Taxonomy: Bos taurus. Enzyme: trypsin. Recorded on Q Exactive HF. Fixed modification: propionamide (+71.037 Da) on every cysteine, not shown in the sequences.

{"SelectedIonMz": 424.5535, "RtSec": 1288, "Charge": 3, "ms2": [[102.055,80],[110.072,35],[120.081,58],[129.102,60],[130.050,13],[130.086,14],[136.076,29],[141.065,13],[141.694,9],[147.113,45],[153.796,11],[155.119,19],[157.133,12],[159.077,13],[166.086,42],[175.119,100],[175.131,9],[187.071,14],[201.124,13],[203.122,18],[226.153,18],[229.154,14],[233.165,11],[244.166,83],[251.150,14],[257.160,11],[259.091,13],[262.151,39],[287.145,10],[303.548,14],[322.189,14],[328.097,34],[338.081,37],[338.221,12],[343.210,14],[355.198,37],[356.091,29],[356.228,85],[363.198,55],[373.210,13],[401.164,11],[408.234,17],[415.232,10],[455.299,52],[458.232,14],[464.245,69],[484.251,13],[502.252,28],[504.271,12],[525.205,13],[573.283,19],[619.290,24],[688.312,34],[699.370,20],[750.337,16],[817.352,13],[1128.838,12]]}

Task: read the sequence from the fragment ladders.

In neutral form, the 3+ precursor at m/z 424.5535 has a mass of 1270.639 Da.

We read the y series from the C-terminus, starting from water plus a proton (19.018):
y1 147.113: +128.095 = K
y2 244.166: +97.053 = P
y3 373.210: +129.044 = E
y4 502.252: +129.042 = E
y5 573.283: +71.031 = A
y6 688.312: +115.029 = D
y7 817.352: +129.040 = E
MH+ exceeds the last y ion by 454.29, corresponding to residues not identified by this step

For the b series, read from the N-terminus and start from a proton (1.007):
b(n) 257.160: +256.153 = possibly K + Q
b(n) 356.228: +99.068 = V
b(n) 455.299: +99.071 = V
b(n) 699.370: +244.071 = possibly D + E, or M(+15.99) + P

The steps fix {256.153}VVEDAEEPK, where a mass stands for residues that they leave open.

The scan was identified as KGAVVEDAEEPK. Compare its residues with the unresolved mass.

256.153: KGA, 256.154 by calculation
Whole peptide: calculated 1270.640 Da, measured 1270.639.

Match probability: 99%
Peak assignments: y1 = 147.113 | y2 = 244.166 | y3 = 373.210 | y4 = 502.252 | y5 = 573.283 | y5(2+) = 287.145 | y6 = 688.312 | y7 = 817.352 | b3 = 257.160 | b4 = 356.228 | b5 = 455.299 | b7 = 699.370 | y1-H2O = 129.102 | y1-NH3 = 130.086 | y2-H2O = 226.153 | y3-H2O = 355.198 | b3-H2O(2+) = 120.081 | b4-H2O = 338.221 | Imm-E = 102.055